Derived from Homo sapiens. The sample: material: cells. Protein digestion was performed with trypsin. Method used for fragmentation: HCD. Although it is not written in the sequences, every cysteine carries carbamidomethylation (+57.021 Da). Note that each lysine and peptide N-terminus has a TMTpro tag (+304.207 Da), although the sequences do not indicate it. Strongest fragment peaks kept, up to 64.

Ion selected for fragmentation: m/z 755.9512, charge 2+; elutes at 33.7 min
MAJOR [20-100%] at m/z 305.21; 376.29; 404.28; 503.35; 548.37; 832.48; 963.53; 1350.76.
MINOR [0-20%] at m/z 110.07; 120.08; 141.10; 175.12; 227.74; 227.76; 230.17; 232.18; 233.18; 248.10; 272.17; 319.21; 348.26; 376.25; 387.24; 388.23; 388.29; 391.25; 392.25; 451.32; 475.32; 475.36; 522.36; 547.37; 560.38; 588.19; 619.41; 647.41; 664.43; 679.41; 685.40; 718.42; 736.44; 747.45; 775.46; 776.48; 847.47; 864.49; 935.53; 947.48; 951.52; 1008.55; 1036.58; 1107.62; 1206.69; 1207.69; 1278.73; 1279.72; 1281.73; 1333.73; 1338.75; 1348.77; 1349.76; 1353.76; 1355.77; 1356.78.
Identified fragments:
- 451.32: y1
- 548.37: y2
- 679.41: y3
- 736.44: y4
- 864.49: y5
- 951.52: y6
- 1008.55: y7
- 1107.62: y8
- 404.28: b1
- 503.35: b2
- 560.38: b3
- 647.41: b4
- 775.46: b5
- 832.48: b6
- 963.53: b7
- 718.42: y4-H2O
- 847.47: y5-NH3
- 376.29: a1
- 475.36: a2
- 619.41: a4
- 935.53: a7
- 305.21: cleaved tag
Match: VVGSQGMPK
Match probability: 0.99
Modified residues: only the fixed ones | Mass error: +2.9 ppm | Intensity explained: 63% | Protein match: T-complex protein 1 subunit alpha (TCP1, P17987) | Position in protein: 219-227 | Protein's organism: Homo sapiens | Order not shown by the fragments: none